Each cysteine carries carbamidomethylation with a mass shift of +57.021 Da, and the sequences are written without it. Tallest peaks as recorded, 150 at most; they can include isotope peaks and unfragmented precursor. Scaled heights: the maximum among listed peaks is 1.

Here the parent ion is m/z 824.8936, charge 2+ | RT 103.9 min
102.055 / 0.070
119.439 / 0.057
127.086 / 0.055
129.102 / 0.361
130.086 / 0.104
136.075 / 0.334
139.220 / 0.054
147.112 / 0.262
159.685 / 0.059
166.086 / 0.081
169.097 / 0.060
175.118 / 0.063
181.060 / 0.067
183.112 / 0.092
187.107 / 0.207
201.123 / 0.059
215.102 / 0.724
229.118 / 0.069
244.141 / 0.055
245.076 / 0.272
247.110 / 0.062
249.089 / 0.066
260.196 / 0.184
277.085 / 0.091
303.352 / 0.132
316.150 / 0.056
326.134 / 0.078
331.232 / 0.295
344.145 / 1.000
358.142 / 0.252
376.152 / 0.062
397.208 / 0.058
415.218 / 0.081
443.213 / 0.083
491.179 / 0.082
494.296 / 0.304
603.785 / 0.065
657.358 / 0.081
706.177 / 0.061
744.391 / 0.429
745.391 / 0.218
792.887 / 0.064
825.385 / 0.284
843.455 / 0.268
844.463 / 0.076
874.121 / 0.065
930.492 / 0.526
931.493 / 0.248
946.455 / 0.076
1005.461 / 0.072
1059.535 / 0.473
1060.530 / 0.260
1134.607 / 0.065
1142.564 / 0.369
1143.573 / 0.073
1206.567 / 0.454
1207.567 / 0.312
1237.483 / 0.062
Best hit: VDEVM(+15.99)ESVSYYAIK
Confidence: 0.99
PTMs: oxidation on M5; Elemental formula: C73H113N15O26S; Share of listed intensity explained: 86%; Bonds covered: 12 of 13; Neutral mass: 1647.773 Da
Assigned peaks: 102.055 -> imm E, 129.102 -> y1-18, 130.086 -> y1-17, 136.075 -> imm Y, 147.112 -> y1, 187.107 -> a2, 201.123 -> int. EV-28, 215.102 -> b2, 229.118 -> int. EV, 245.076 -> int. DE, 247.110 -> int. VM(+15.99), 249.089 -> int. M(+15.99)E-28, 260.196 -> y2, 277.085 -> int. M(+15.99)E, 316.150 -> a3, 326.134 -> b3-18, 331.232 -> y3, 344.145 -> b3, 358.142 -> int. EVM(+15.99)-18, 376.152 -> int. EVM(+15.99), 415.218 -> a4, 443.213 -> b4, 491.179 -> int. DEVM(+15.99), 494.296 -> y4, 603.785 -> y10^2, 657.358 -> y5, 744.391 -> y6, 745.391 -> y6+i, 792.887 -> p-64^2, 843.455 -> y7, 844.463 -> y7+i, 930.492 -> y8, 931.493 -> y8+i, 1059.535 -> y9, 1060.530 -> y9+i, 1142.564 -> y10-64, 1143.573 -> y10-64+i, 1206.567 -> y10, 1207.567 -> y10+i

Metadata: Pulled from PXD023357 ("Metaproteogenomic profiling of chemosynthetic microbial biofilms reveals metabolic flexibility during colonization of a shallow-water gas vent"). The sample: organism: microbial mat metagenome (Epsilon- and Gammaproteobacteria); material: filamentous microbial biofilm; setting: shallow-water marine gas vent, about 3 m depth; extract: total protein, Laemmli buffer and urea, in-gel trypsin digest; method: label-free nanoLC-MS/MS, C18, Q Exactive HF, data-dependent acquisition. Proteolysis: trypsin.